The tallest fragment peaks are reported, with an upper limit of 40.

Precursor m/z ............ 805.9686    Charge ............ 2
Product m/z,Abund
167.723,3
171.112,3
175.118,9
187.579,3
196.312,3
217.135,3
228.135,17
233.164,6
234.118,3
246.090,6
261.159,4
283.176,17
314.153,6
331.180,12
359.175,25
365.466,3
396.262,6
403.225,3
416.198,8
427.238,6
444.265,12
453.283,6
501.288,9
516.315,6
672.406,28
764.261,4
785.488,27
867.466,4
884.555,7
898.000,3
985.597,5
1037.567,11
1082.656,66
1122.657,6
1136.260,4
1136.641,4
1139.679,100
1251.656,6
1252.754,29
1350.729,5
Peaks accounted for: y1 +R (175.118) | y3 +ID (403.225) | y4 +L (516.315) | y6 +GV (672.406) | y7 +I (785.488) | y8 +V (884.555) | y9 +T (985.597) | y10 +P (1082.656) | y11 +G (1139.679) | y12 +L (1252.754) | b2 +LG (171.112) | b3 +G (228.135) | b4 +M (359.175) | y11-NH3 (1122.657) | a4 (331.180) | int GGM (246.090)
Top hit: LGGMLGPTVIGVLIDR
Probability correct: 99%
Could also be: nothing close
Elemental formula: C72H127N19O20S
Calculated mass: 1609.9225 Da
Matched intensity: 71%
Source protein: Major facilitator superfamily protein (FEAC_11860, A0A0D8FUV4)
Protein's organism: Ferrimicrobium acidiphilum

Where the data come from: Species: Ferrimicrobium acidiphilum DSM 19497. Conditions of this sample: strain: DSM 19497; material: cells. The digesting enzyme was trypsin. The instrument in this experiment was Orbitrap Fusion; ions were fragmented by HCD.